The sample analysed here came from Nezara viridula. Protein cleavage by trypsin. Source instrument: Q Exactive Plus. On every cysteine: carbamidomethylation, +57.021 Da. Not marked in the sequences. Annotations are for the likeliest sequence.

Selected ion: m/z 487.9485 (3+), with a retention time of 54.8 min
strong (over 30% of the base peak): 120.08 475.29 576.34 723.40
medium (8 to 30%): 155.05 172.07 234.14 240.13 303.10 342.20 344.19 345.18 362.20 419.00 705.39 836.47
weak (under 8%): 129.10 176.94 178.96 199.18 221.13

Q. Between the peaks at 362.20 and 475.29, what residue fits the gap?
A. Between the peaks lies a gap of 113.09, matching leucine or isoleucine (L/I), for which the residue mass is 113.08.

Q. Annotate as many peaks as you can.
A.
| m/z | ion |
|---|---|
| 234.14 | y2 |
| 362.20 | y3 |
| 475.29 | y4 |
| 576.34 | y5 |
| 723.40 | y6 |
| 172.07 | b2 |
| 129.10 | y1-H2O |
| 344.19 | y3-H2O |
| 345.18 | y3-NH3 |
| 705.39 | y6-H2O |
| 155.05 | b2-NH3 |
| 342.20 | internal LEV |
| 120.08 | immonium F |

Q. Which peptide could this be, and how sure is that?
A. GNLEVLLFTLQSK
Probability: 99%

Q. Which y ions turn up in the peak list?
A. y2, y3, y4, y5 and y6.

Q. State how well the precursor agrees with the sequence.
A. The expected m/z is 487.9486, making the error -0.1 ppm.